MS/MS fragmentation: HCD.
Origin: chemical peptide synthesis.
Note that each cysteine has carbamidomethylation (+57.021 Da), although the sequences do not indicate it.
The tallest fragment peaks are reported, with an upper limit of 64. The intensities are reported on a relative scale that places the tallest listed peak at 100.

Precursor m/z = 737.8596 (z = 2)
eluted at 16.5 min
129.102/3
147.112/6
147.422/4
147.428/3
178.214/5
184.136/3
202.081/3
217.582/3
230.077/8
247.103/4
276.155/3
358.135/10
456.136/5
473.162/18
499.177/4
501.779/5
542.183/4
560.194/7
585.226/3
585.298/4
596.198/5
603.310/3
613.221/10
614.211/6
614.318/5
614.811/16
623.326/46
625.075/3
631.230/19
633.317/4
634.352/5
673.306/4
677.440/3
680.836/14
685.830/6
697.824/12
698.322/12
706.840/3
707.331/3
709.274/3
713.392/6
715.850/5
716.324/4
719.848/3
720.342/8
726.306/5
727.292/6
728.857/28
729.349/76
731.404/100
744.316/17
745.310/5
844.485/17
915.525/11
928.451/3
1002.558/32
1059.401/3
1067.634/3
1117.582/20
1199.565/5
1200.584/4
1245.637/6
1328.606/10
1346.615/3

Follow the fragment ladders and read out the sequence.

The neutral mass calculated from the precursor m/z 737.8596 and charge 2+ is 1473.705 Da.

The y ladder begins at 19.018 (water plus a proton) and is read from the C-terminus:
y1 147.112: +128.094 = K
y2 276.155: +129.043 = E
y? 634.352: +358.197 = an open gap
y? 731.404: +97.052 = P
y? 844.485: +113.081 = L/I
y? 915.525: +71.040 = A
y? 1002.558: +87.033 = S
y? 1117.582: +115.024 = D
y? 1245.637: +128.055 = Q
Gap from the last y ion to MH+: 229.07 = possibly D + N

Stepping through the b ions from the N-terminus, beginning from a proton (1.007):
b2 230.077: +229.070 = possibly D + N
b3 358.135: +128.058 = Q
b4 473.162: +115.027 = D
b5 560.194: +87.032 = S
b6 631.230: +71.036 = A
b7 744.316: +113.086 = L/I
b? 1199.565: +455.249 = an open gap
b? 1328.606: +129.041 = E
Mass difference, last b ion to MH+ minus H2O: 128.10 = K

Putting the steps together: <gap 229.070>QDSALP<gap 358.197>EK. This is not a full sequence. L is written for L/I.

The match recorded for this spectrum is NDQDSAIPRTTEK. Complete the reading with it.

ND accounts for the 229.070 gap (calc. 229.070).
RTT accounts for the 358.197 gap (calc. 358.196).
Calculated mass 1473.706 Da; observed 1473.705 Da.

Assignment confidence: 0.99
Annotation: y1-H2O (129.102); y1 (147.112); a2 (202.081); b2 (230.077); y2 (276.155); b3 (358.135); b4-NH3 (456.136); b4 (473.162); y9++ (501.779); b5-H2O (542.183); b5 (560.194); internal PRTTE (585.298); b6-H2O (613.221); b6-NH3 (614.211); y11-H2O++ (614.318); y11-NH3++ (614.811); y11++ (623.326); b6 (631.230); y5 (634.352); y12++ (680.836); y6-H2O (713.392); a7 (716.324); b7-H2O (726.306); b7-NH3 (727.292); prec-H2O++ (728.857); prec-NH3++ (729.349); y6 (731.404); b7 (744.316); y7 (844.485); y8 (915.525); y9 (1002.558); y10 (1117.582); b11 (1199.565); y11 (1245.637); b12 (1328.606)